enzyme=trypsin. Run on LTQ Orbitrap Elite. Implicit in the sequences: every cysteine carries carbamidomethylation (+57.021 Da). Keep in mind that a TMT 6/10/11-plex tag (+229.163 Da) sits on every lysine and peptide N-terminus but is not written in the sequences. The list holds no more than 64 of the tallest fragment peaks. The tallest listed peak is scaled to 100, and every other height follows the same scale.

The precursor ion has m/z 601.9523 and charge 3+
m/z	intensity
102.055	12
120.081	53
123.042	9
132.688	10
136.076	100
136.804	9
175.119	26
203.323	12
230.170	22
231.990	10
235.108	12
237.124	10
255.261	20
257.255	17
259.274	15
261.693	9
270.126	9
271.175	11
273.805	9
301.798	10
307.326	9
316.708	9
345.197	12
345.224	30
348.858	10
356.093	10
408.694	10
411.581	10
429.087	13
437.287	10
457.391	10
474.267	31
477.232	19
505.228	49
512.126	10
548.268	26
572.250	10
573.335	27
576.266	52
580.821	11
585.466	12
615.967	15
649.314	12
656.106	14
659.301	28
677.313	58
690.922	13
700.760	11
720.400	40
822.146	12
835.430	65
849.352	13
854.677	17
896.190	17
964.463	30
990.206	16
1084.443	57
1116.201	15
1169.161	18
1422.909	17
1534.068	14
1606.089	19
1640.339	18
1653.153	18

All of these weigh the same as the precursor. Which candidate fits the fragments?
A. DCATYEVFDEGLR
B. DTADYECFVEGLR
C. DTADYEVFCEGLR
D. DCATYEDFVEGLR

Answer: D

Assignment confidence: 99%
Explained peaks: 136.076 [Imm-Y]; 835.430 [y_7]; 677.313 [b_4]; 1084.443 [b_7]; 120.081 [Imm-F]; 576.266 [b_3]; 505.228 [b_2]; 720.400 [y_6]; 474.267 [y_4]; 345.224 [y_3]; 964.463 [y_8]; 659.301 [b_4-H2O]; 573.335 [y_5]; 175.119 [y_1]; 548.268 [a_3]; 230.170 [tag ion]; 477.232 [a_2]; 102.055 [Imm-E]; 345.197 [b_1]; 649.314 [a_4]; 271.175 [y_2-NH3]